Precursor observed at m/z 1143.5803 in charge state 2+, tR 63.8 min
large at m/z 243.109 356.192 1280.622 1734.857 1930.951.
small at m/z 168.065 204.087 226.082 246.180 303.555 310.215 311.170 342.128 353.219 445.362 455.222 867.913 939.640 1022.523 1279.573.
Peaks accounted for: b2-NH3+ (226.082); b2+ (243.109); y2+ (246.180); internal-PED (342.128); b3+ (356.192); y15++ (867.913); y18++ (1022.523); y11+ (1280.622); y15+ (1734.857); y17+ (1930.951)
Sequences that fit: {"NQLPVPEDIPENTETVYTKV": 0.90}
Modified residues: none; Molecular formula: C101H160N24O36; Intensity explained: 78%; Bonds covered: 5 of 19; Species: Bos taurus; Measured neutral mass: 2285.146 Da

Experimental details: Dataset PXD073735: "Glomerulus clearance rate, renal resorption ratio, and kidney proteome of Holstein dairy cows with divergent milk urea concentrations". This one is from Bos taurus. Recorded for this sample: strain: German Holstein; material: kidney cortex and medulla; medium: total mixed ration, 15% crude protein. The sample was digested using trypsin. The instrument used was Q Exactive HF.